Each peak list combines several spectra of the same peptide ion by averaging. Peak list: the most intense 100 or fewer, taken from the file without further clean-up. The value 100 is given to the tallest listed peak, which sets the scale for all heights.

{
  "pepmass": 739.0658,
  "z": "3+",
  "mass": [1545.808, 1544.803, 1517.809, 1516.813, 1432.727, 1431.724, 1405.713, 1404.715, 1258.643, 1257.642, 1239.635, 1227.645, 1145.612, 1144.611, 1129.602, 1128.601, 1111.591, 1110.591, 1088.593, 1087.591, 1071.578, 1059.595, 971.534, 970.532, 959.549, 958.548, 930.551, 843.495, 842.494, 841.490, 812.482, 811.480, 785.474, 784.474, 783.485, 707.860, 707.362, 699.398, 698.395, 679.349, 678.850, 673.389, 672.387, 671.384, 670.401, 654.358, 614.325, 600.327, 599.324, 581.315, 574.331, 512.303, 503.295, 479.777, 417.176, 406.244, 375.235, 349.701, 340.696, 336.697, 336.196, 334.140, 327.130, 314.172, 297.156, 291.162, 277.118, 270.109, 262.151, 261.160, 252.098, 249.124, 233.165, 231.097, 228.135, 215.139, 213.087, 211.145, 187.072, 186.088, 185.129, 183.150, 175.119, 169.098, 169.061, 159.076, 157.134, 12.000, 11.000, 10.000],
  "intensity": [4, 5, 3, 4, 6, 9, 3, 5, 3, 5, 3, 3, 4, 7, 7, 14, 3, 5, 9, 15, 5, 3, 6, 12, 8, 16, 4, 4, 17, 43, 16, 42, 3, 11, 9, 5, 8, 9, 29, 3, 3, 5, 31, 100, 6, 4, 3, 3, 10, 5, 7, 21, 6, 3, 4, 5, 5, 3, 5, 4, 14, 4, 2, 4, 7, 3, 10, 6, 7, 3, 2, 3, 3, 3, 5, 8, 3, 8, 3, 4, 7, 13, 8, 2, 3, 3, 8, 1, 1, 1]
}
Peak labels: 175.119 y1+, 262.151 y2+, 375.235 y3+, 503.295 y4+, 574.331 y5+, 671.384 y6+, 336.196 y6++, 784.474 y7+, 841.490 y8+, 970.532 y9+, 1071.578 y10+, 1128.601 y11+, 1257.642 y12+, 1404.715 y13+, 599.324 b6+, 698.395 b7+, 349.701 b7++, 811.480 b8+, 406.244 b8++, 958.548 b9+, 479.777 b9++, 1087.591 b10+, 1144.611 b11+, 1431.724 b14+, 1544.803 b15+, 654.358 y6-NH3+, 1110.591 y11-H2O+, 1239.635 y12-H2O+, 581.315 b6-H2O+, 291.162 b6-H2O++, 340.696 b7-H2O++, 1227.645 b12-H2O+, 614.325 b12-H2O++, 678.850 b13-H2O++, 707.362 b14-H2O++, 670.401 a7+, 783.485 a8+, 930.551 a9+, 1059.595 a10+, 1516.813 a15+, 159.076 int GT, 169.061 int EG-H2O, 169.098 int PA, 183.150 int LP-CO, 186.088 int GQ, 187.072 int EG, 211.145 int LP, 213.087 int TE-H2O, 228.135 int VAG, 231.097 int TE, 233.165 int IF-CO, 249.124 int FE-CO, 261.160 int IF, 277.118 int FE, 297.156 int PAQ, 334.140 int FEG, 336.697 y6++ M+1, 600.327 b6+ M+1, 672.387 y6+ M+1, 673.389 y6+ M+2, 679.349 b13-H2O++ M+1, 699.398 b7+ M+1, 707.860 b14-H2O++ M+1, 785.474 y7+ M+1, 812.482 b8+ M+1, 842.494 y8+ M+1, 843.495 y8+ M+2, 959.549 b9+ M+1, 971.534 y9+ M+1, 1088.593 b10+ M+1, 1111.591 y11-H2O+ M+1, 1129.602 y11+ M+1, 1145.612 b11+ M+1, 1258.643 y12+ M+1, 1405.713 y13+ M+1, 1432.727 b14+ M+1, 1517.809 a15+ M+1, 1545.808 b15+ M+1
Candidate sequences:
- RVAGQSVIFEGTEGLPAQISR (confidence 99%)
Modified residues: none; Calculated mass: 2214.1757 Da; Share of listed intensity explained: 91%; From protein: NMN amidohydrolase-like protein YfaY (yfaY, P77808); Location: 241-261; Order not shown by the fragments: R1-S6

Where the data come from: Origin (species): Escherichia coli. MS2 fragmentation method: HCD.